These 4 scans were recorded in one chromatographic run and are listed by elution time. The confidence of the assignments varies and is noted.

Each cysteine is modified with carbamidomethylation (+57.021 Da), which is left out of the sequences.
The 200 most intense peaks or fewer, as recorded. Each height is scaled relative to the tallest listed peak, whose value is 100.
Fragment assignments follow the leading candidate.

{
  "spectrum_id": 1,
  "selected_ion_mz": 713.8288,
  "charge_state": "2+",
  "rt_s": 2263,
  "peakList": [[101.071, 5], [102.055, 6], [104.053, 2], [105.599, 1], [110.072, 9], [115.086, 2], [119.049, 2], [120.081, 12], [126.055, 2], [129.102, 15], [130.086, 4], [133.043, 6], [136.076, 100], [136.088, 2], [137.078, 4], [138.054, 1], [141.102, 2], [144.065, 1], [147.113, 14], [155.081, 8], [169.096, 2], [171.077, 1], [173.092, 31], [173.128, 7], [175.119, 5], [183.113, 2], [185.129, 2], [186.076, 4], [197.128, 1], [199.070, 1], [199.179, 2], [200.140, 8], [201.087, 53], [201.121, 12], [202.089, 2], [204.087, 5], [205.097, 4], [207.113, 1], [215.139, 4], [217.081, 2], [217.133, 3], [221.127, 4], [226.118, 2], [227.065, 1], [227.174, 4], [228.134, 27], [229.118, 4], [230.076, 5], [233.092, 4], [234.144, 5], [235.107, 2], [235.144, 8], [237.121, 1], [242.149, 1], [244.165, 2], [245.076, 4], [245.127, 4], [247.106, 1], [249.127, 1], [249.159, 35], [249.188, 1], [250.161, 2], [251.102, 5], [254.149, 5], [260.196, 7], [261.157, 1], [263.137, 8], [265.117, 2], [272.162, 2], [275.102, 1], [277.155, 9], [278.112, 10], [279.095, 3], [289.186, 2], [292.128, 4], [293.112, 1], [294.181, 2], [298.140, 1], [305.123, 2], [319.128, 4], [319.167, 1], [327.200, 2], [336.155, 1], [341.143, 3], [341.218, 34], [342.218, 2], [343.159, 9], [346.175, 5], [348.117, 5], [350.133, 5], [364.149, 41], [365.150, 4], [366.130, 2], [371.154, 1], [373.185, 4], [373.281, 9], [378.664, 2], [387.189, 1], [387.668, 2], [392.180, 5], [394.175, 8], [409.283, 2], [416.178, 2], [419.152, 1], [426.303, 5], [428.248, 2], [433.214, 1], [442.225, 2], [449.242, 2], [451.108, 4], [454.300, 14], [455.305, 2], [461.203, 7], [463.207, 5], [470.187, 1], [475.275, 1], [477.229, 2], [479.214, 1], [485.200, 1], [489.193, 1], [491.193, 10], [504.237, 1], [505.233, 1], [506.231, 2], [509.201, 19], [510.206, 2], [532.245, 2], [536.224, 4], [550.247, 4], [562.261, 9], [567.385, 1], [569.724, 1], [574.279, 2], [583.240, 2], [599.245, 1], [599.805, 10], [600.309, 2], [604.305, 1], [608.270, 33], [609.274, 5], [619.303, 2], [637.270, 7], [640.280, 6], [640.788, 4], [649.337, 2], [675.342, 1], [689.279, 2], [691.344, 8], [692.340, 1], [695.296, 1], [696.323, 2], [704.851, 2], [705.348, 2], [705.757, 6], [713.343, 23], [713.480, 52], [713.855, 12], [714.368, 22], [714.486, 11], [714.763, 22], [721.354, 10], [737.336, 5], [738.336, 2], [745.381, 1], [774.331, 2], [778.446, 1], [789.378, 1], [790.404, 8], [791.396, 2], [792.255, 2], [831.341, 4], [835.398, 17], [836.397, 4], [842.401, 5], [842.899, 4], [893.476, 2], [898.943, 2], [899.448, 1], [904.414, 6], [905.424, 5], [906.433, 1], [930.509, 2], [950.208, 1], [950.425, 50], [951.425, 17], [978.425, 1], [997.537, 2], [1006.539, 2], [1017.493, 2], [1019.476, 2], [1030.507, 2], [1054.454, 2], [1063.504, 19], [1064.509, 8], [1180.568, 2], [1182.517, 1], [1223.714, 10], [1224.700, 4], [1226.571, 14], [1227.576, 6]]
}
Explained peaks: 102.06 immonium E; 129.10 y1-H2O+; 130.09 y1-NH3+; 133.04 immonium C(cam); 136.08 immonium Y; 137.08 immonium Y 13C; 147.11 y1+; 173.09 a2+; 200.14 NI-CO internal; 201.09 b2+; 201.12 ID-CO internal; 202.09 b2+ 13C; 228.13 NI internal; 229.12 ID internal; 230.08 DN internal; 234.14 y2+; 249.16 YI-CO internal; 250.16 YI-CO internal 13C; 265.12 EY-CO internal; 275.10 EY-H2O internal; 277.16 YI internal; 293.11 EY internal; 327.20 NIV internal; 336.16 a3+; 343.16 IDN internal; 364.15 b3+; 365.15 b3+ 13C; 392.18 YID internal; 394.18 y3+; 449.24 a4+; 477.23 b4+; 491.19 y4-H2O+; 509.20 y4+; 510.21 y4+ 13C; 608.27 y5+; 609.27 y5+ 13C; 689.28 b6-NH3+; 721.35 y6+; 835.40 y7+; 836.40 y7+ 13C; 950.43 y8+; 951.43 y8+ 13C; 1063.50 y9+; 1064.51 y9+ 13C; 1226.57 y10+; 1227.58 y10+ 13C
Peptide call: AEYIDNIVS(+27.99)CSK [fairly high]
Error: -1.1 ppm; Backbone bonds with an ion: 10 of 11; Taxon: Psylliodes chrysocephalus; Order not shown by the fragments: A1-E2

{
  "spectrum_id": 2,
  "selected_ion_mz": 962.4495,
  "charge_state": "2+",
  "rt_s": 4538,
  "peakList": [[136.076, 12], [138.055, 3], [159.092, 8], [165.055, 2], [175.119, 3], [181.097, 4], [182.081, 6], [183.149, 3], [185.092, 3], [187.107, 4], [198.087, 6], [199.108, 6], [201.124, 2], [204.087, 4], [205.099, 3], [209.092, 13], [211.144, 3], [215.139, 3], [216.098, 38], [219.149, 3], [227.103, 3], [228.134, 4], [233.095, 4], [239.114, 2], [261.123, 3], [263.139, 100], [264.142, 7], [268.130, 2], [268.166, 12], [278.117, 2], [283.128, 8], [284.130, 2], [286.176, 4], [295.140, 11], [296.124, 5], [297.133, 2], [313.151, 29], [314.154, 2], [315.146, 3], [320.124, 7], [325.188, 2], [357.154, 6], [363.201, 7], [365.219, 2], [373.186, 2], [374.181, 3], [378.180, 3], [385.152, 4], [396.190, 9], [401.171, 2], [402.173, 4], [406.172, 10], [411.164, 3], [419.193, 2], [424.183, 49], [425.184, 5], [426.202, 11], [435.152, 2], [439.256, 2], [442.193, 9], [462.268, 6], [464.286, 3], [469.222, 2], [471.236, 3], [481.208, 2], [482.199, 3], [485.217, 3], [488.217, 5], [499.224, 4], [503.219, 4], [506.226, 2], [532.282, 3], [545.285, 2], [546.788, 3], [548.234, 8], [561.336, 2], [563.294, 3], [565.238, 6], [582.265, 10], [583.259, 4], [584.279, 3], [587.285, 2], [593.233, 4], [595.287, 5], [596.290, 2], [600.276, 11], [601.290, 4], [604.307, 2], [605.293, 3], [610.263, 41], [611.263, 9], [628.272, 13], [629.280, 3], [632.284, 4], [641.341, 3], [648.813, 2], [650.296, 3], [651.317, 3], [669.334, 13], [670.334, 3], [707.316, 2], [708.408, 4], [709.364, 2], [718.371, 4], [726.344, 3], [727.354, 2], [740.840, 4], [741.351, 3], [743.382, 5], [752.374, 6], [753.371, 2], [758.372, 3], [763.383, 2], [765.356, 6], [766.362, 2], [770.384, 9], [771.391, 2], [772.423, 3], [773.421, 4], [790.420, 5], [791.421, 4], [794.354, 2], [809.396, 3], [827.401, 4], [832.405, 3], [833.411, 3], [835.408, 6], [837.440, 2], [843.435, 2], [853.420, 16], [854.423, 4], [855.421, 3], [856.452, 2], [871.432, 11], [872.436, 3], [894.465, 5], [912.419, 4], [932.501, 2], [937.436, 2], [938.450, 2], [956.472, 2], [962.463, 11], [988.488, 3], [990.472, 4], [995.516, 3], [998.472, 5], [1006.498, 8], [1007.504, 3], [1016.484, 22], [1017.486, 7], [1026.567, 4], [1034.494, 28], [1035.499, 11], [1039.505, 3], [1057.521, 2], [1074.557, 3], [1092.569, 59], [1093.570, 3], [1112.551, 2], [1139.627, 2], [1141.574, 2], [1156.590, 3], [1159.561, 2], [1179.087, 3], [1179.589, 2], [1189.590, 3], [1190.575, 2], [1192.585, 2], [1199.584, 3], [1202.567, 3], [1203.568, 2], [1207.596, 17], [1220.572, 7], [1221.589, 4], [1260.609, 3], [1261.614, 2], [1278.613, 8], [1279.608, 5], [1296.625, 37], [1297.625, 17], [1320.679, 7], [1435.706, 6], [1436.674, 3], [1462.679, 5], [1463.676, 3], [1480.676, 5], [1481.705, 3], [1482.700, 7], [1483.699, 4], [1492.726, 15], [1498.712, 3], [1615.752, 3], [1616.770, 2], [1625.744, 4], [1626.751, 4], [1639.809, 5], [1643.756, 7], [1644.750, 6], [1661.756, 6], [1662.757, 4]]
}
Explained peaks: 136.08 immonium Y; 159.09 immonium W; 199.11 a2+; 209.09 b2-H2O+; 227.10 b2+; 263.14 y2+; 264.14 y2+ 13C; 295.14 PSQ-H2O internal; 296.12 b3-H2O+; 313.15 PSQ internal; 314.15 PSQ internal 13C; 402.17 SQW internal; 424.18 b4-H2O+; 425.18 b4-H2O+ 13C; 426.20 y3+; 442.19 b4+; 600.28 a5+; 610.26 b5-H2O+; 611.26 b5-H2O+ 13C; 628.27 b5+; 629.28 b5+ 13C; 669.33 PSSIFH internal; 670.33 PSSIFH internal 13C; 707.32 b6-H2O+; 740.84 b13-H2O++; 765.36 y6+; 766.36 y6+ 13C; 912.42 y7+; 1296.63 y11+; 1297.63 y11+ 13C; 1480.68 b13-H2O+; 1482.70 y12+; 1483.70 y12+ 13C; 1643.76 b14-H2O+; 1644.75 b14-H2O+ 13C; 1661.76 b14+; 1662.76 b14+ 13C
Peptide call: EPSQWPSSIFHTTYPF [fairly high]
Error: +0.3 ppm; Backbone bonds with an ion: 7 of 15; Taxon: Psylliodes chrysocephalus; Cleavage: one end was not made by the enzyme; Order not shown by the fragments: E1-P2, S3-Q4, P6-I9, H11-T13, P15-F16

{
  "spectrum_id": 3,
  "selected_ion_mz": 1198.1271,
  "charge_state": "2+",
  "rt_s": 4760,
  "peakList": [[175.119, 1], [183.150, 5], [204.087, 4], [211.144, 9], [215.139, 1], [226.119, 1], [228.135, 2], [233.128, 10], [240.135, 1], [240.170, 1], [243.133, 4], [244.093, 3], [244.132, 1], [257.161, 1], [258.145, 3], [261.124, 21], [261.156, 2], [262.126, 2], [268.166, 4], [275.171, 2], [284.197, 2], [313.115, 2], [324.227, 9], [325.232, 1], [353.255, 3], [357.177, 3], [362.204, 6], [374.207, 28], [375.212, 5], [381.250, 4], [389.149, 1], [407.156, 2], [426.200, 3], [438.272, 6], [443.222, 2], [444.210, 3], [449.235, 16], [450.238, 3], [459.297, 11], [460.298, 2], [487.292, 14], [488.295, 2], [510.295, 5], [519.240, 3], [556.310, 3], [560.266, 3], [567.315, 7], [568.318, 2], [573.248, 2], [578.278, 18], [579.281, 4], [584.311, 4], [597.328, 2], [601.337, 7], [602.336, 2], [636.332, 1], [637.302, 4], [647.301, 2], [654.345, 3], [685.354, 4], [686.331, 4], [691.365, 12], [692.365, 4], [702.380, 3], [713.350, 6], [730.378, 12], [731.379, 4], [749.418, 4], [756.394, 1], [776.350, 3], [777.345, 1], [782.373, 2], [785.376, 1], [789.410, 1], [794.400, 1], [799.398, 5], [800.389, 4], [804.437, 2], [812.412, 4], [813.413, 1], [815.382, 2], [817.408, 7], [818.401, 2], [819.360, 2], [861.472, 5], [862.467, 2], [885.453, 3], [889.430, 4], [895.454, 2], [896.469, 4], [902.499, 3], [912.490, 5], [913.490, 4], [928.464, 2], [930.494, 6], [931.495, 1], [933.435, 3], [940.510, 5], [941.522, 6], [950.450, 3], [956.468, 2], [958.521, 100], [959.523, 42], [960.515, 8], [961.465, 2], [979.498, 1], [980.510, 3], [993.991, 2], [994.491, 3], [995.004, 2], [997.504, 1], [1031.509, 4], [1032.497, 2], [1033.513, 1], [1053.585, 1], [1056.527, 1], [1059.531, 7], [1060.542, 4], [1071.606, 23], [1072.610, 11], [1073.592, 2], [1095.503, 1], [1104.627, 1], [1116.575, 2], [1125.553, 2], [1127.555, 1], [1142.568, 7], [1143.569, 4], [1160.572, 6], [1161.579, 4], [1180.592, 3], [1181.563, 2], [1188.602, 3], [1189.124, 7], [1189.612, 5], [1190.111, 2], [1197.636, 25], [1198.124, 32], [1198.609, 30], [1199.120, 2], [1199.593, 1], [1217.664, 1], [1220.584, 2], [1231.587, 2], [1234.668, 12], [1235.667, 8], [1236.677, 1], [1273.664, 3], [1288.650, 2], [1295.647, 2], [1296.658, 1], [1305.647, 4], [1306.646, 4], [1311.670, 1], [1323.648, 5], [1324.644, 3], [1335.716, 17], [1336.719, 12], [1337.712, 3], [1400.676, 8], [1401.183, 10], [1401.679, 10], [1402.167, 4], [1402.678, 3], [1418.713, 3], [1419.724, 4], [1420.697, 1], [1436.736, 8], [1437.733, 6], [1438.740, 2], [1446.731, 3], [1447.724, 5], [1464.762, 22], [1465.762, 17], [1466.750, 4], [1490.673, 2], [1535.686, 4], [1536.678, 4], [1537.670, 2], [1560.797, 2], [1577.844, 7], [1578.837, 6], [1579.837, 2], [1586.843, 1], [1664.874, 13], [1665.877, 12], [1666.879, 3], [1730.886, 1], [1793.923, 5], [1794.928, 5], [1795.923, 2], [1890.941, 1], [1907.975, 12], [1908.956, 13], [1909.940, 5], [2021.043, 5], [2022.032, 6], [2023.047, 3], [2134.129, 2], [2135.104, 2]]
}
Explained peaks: 183.15 PI-CO internal; 211.14 PI internal; 215.14 IE-CO internal; 228.14 IN internal; 233.13 a2+; 243.13 IE internal; 244.09 NE internal; 257.16 y2-H2O+; 258.15 y2-NH3+; 261.12 b2+; 262.13 b2+ 13C; 268.17 LPG internal; 275.17 y2+; 284.20 GLI internal; 324.23 PII internal; 325.23 PII internal 13C; 357.18 INE internal; 362.20 y3+; 374.21 b3+; 375.21 b3+ 13C; 381.25 LPGL internal; 438.27 PIIN internal; 444.21 INES internal; 449.24 y4+; 450.24 y4+ 13C; 459.30 a4+; 460.30 a4+ 13C; 487.29 b4+; 488.30 b4+ 13C; 510.30 PGLIE internal; 560.27 y5-H2O+; 567.32 PIINE internal; 568.32 PIINE internal 13C; 578.28 y5+; 579.28 y5+ 13C; 584.31 b5-NH3+; 597.33 PGLIES internal; 601.34 b5+; 602.34 b5+ 13C; 654.35 PIINES internal; 691.37 y6+; 692.37 y6+ 13C; 702.38 a6+; 713.35 b6-NH3+; 730.38 b6+; 731.38 b6+ 13C; 789.41 a7+; 799.40 b7-H2O+; 800.39 b7-NH3+; 817.41 b7+; 861.47 y8+; 862.47 y8+ 13C; 902.50 a8+; 912.49 b8-H2O+; 913.49 b8-H2O+ 13C; 930.49 b8+; 931.50 b8+ 13C; 940.51 y9-H2O+; 941.52 y9-H2O+ 13C; 958.52 y9+; 959.52 y9+ 13C; 1059.53 b9+; 1060.54 b9+ 13C; 1071.61 y10+; 1072.61 y10+ 13C; 1142.57 b10-H2O+; 1143.57 b10-H2O+ 13C; 1189.12 precursor-NH3++; 1234.67 y11+; 1235.67 y11+ 13C; 1236.68 y11+ 13C2; 1295.65 a11+; 1296.66 a11+ 13C; 1305.65 b11-H2O+; 1306.65 b11-H2O+ 13C; 1323.65 b11+; 1324.64 b11+ 13C; 1335.72 y12+; 1336.72 y12+ 13C; 1337.71 y12+ 13C2; 1418.71 b12-H2O+; 1419.72 b12-H2O+ 13C; 1436.74 b12+; 1437.73 b12+ 13C; 1438.74 b12+ 13C2; 1447.72 y13-NH3+; 1464.76 y13+; 1465.76 y13+ 13C; 1577.84 y14+; 1578.84 y14+ 13C; 1579.84 y14+ 13C2; 1664.87 y15+; 1665.88 y15+ 13C; 1666.88 y15+ 13C2; 1793.92 y16+; 1794.93 y16+ 13C; 1795.92 y16+ 13C2; 1890.94 y17-NH3+; 1907.98 y17+; 2021.04 y18+; 2022.03 y18+ 13C; 2023.05 y18+ 13C2; 2134.13 y19+
Peptide call: YPIINESIETYLPGLIESSQK at M+1 [high]
Backbone bonds with an ion: 17 of 20; Taxon: Psylliodes chrysocephalus; Order not shown by the fragments: Y1-P2, G14-L15, Q20-K21

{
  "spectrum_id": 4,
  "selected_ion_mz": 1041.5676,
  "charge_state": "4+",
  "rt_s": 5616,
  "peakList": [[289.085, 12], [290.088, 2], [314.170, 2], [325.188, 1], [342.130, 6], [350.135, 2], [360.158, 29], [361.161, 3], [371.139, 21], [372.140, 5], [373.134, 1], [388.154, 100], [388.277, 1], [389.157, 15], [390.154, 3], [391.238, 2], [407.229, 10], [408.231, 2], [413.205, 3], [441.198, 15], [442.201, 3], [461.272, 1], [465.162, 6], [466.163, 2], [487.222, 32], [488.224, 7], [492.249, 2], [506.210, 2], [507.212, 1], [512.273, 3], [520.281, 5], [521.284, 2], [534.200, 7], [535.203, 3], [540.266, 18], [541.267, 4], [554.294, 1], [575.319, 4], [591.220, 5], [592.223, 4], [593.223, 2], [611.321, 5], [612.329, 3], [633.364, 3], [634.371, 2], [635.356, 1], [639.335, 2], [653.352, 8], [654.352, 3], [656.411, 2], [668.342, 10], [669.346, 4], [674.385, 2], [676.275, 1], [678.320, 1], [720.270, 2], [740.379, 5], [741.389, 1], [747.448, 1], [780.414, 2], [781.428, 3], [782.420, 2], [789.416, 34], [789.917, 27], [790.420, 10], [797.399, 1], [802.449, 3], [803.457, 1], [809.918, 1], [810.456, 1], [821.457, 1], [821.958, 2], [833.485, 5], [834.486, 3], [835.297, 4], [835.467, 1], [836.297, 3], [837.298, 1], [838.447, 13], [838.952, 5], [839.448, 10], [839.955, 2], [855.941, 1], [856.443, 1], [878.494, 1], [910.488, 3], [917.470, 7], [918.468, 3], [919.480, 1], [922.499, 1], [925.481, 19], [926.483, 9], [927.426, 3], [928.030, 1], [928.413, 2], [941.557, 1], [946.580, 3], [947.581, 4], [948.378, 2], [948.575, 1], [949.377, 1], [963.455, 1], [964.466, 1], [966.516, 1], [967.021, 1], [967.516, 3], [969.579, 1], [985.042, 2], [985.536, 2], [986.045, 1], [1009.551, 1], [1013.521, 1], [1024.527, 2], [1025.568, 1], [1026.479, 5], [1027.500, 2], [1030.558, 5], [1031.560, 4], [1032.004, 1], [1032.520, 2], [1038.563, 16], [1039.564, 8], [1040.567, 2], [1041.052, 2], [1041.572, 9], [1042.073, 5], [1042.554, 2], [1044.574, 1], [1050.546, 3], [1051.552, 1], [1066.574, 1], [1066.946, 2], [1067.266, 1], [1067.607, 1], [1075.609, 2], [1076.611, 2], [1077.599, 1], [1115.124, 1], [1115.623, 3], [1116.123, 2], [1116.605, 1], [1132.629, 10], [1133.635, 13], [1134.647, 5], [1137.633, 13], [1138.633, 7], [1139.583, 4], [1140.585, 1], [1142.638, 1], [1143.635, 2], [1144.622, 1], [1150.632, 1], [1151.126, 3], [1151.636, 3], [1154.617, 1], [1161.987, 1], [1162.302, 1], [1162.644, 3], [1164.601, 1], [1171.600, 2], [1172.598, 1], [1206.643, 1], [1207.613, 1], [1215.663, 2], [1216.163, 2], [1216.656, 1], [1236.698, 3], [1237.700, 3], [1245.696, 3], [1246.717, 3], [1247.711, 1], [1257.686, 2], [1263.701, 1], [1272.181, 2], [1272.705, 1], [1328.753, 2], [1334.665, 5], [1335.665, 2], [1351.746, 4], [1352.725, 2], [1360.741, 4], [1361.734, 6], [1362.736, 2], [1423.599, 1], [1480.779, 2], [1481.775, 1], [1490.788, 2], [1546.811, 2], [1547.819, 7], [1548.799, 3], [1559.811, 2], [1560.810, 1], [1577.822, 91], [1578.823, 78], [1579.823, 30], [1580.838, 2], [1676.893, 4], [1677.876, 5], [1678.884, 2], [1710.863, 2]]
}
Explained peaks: 461.27 y5+; 492.25 b4+; 575.32 y6+; 674.39 y7+; 678.32 b5+; 802.45 y8+; 803.46 y8+ 13C; 810.46 y22+++; 821.46 y15++; 821.96 y15++ 13C; 917.47 y9+; 918.47 y9+ 13C; 922.50 b16-NH3++; 963.46 b8+; 964.47 b8+ 13C; 966.52 b17++; 967.02 b17++ 13C; 967.52 b17++ 13C2; 985.04 y18++; 985.54 y18++ 13C; 986.05 y18++ 13C2; 1013.52 y10-NH3+; 1030.56 y10+; 1031.56 y10+ 13C; 1115.12 y20++; 1115.62 y20++ 13C; 1116.12 y20++ 13C2; 1143.64 y11+; 1150.63 y21++; 1151.13 y21++ 13C; 1151.64 y21++ 13C2; 1206.64 y22-NH3++; 1257.69 y12+; 1676.89 y31-NH3++
Peptide call: IYNTWLGDPGKLFLLEAFLDVLKQQNLLDQVNSVGAK at M+3 [low]; alternatively IYNTWLGDPGKLFLLEAFLDVLKQ(+0.98)QNLLDQVNSVGAK at M+2 [very low]; alternatively IYNTWLGDPGKLFLLEAFLDVLKQQ(+0.98)NLLDQVNSVGAK at M+2 [very low]
Deamidation and a 13C precursor both add about 1 Da.
Taxon: Psylliodes chrysocephalus

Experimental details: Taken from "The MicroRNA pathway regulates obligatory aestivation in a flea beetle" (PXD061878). Species: Psylliodes chrysocephalus. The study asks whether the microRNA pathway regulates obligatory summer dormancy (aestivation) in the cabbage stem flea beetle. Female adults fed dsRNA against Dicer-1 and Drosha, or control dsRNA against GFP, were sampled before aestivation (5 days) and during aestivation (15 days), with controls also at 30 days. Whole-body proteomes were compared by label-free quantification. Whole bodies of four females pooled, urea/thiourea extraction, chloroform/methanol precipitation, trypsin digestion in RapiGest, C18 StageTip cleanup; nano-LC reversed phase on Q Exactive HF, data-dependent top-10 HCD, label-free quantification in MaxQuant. The sample: material: whole body, adult females (pool of 4). Digestion was done with trypsin. How were the ions fragmented? By HCD.